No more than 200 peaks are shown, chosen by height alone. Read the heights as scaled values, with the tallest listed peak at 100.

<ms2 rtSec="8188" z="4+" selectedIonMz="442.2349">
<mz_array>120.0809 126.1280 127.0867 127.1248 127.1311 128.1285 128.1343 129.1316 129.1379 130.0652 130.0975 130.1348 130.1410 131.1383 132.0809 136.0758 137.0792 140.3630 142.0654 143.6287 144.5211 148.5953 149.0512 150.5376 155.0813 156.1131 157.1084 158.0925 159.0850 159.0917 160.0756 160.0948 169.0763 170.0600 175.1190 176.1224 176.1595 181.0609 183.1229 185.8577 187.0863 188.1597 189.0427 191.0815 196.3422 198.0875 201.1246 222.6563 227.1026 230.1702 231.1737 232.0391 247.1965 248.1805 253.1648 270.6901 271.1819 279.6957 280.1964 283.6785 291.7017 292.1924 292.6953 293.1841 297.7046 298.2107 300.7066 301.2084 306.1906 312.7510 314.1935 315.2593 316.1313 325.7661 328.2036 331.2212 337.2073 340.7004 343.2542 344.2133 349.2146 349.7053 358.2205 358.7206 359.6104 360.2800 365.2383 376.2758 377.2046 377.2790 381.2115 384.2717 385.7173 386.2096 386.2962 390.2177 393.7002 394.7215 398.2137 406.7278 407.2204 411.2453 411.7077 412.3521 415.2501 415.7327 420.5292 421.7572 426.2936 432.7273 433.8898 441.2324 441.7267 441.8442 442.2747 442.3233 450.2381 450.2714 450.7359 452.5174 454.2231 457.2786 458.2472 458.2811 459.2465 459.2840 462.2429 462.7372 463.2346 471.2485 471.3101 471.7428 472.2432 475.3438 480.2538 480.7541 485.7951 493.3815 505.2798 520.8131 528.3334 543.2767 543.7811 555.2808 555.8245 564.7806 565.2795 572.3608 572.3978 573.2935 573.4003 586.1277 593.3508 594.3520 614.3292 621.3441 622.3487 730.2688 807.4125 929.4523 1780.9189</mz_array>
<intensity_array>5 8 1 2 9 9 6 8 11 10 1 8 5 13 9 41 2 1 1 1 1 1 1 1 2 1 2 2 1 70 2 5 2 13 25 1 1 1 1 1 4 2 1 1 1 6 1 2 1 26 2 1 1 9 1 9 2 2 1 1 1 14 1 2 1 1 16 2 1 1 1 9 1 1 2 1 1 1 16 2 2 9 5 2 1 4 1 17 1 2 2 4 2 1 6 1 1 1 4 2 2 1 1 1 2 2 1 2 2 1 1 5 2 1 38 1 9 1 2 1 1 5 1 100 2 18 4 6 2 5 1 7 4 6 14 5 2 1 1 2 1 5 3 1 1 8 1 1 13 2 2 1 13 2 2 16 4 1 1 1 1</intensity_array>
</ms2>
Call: [TMT6plex]-LDYWEDDLRRR
P(correct): 98%
Calculated mass: 1764.9110 Da; Bonds covered: 9 of 10; Neutral mass: 1764.910 Da; Residues whose order the peaks leave open: L8-R9
Marked peaks:
| m/z | ion |
|---|---|
| 126.13 | tag reporter |
| 127.12 | tag reporter |
| 127.13 | tag reporter |
| 128.13 | tag reporter |
| 128.13 | tag reporter |
| 129.13 | tag reporter |
| 129.14 | tag reporter |
| 130.13 | tag reporter |
| 130.14 | tag reporter |
| 131.14 | tag reporter |
| 136.08 | Y immonium |
| 137.08 | Y immonium+i |
| 157.11 | y1-H2O |
| 158.09 | y1-NH3 |
| 159.09 | W immonium |
| 160.09 | W immonium+i |
| 175.12 | y1 |
| 176.12 | y1+i |
| 230.17 | cleaved tag |
| 231.17 | cleaved tag+i |
| 292.19 | y4-NH3^2 |
| 292.70 | y4-NH3^2+i |
| 300.71 | y4^2 |
| 301.21 | y4^2+i |
| 314.19 | y2-NH3 |
| 315.26 | a1 |
| 316.13 | internal-WE |
| 331.22 | y2 |
| 343.25 | b1 |
| 349.21 | y5-H2O^2 |
| 349.71 | y5-NH3^2 |
| 358.22 | y5^2 |
| 358.72 | y5^2+i |
| 406.73 | y6-H2O^2 |
| 407.22 | y6-NH3^2 |
| 415.73 | y6^2 |
| 426.29 | internal-LRR |
| 458.28 | b2 |
| 459.28 | b2+i |
| 471.25 | y7-H2O^2 |
| 471.74 | y7-NH3^2 |
| 472.24 | y7-NH3^2+i |
| 480.25 | y7^2 |
| 480.75 | y7^2+i |
| 564.78 | y8-NH3^2 |
| 565.28 | y8-NH3^2+i |
| 573.29 | y8^2 |
| 593.35 | a3 |
| 594.35 | a3+i |
| 621.34 | b3 |
| 622.35 | b3+i |

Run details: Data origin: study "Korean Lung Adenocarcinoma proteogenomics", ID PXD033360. Taxonomy: Homo sapiens. Conditions of this sample: material: lung tissue; clinical group: never-smoker lung adenocarcinoma without EGFR or ALK alteration; extract: tryptic peptides, high-pH reversed-phase fraction, global proteome; fraction: 13. The protease here was trypsin. How were the spectra acquired? On Q Exactive, using HCD.